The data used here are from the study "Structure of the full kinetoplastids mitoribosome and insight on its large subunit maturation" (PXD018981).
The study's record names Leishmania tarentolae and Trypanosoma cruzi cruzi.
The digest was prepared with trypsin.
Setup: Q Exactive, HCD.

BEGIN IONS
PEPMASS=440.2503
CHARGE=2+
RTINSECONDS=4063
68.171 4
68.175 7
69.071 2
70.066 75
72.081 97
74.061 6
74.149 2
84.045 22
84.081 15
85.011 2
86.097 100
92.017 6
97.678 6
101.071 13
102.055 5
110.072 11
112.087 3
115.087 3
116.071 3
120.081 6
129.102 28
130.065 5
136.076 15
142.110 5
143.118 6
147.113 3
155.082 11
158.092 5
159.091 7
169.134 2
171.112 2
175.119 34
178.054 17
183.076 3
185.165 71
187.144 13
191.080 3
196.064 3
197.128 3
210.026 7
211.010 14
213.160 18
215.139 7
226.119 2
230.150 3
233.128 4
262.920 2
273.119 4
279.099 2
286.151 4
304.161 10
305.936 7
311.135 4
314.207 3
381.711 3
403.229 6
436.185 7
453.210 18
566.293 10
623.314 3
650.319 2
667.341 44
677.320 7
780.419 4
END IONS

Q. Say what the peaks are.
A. imm(V) 72.08 | imm(T) 74.06 | imm(L/I) 86.10 | imm(R-NH3) 112.09 | imm(Y) 136.08 | y1-NH3 158.09 | y1 175.12 | a2 185.17 | internal LT-CO 187.14 | internal LT-H2O 197.13 | b2 213.16 | internal LT 215.14 | y2-NH3 273.12 | internal YD 279.10 | b3 314.21 | y6-H2O^2 381.71 | y3-NH3 436.19 | y3 453.21 | y4 566.29 | y5-NH3 650.32 | y5 667.34 | y6 780.42

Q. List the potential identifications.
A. VLTIYDR
ID confidence: 0.99
Other contenders: n/a

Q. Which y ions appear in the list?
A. y1, y3, y4, y5 and y6.